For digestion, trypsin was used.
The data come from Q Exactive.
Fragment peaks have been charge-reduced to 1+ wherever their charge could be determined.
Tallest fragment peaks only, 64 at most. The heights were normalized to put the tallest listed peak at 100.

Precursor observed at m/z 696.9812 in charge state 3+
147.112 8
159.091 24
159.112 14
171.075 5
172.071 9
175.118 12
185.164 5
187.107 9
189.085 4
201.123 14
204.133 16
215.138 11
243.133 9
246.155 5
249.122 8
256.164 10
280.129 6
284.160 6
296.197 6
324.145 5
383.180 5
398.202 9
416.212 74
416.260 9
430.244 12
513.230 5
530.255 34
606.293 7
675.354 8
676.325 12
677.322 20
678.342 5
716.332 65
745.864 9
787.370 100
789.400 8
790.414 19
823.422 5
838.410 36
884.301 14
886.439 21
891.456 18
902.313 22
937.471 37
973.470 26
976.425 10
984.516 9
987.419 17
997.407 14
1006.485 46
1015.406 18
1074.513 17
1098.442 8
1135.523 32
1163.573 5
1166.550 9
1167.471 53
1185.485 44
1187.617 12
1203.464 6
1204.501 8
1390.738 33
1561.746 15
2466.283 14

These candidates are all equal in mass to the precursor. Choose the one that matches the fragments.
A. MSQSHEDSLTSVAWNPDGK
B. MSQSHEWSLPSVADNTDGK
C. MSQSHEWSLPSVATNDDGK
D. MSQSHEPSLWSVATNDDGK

A = MSQSHEDSLTSVAWNPDGK.

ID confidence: 99%
Labelled peaks: 147.112 is y1, 159.091 is imm. W, 171.075 is internal TS-H2O, 187.107 is y2-NH3, 189.085 is internal TS, 201.123 is internal SL, 204.133 is y2, 215.138 is internal LT, 398.202 is y4-H2O, 416.212 is y4, 513.230 is y5-NH3, 530.255 is y5, 716.332 is y6, 787.370 is y7, 886.439 is y8, 973.470 is y9, 987.419 is a9, 997.407 is b9-H2O, 1015.406 is b9, 1074.513 is y10, 1098.442 is b10-H2O, 1185.485 is b11-H2O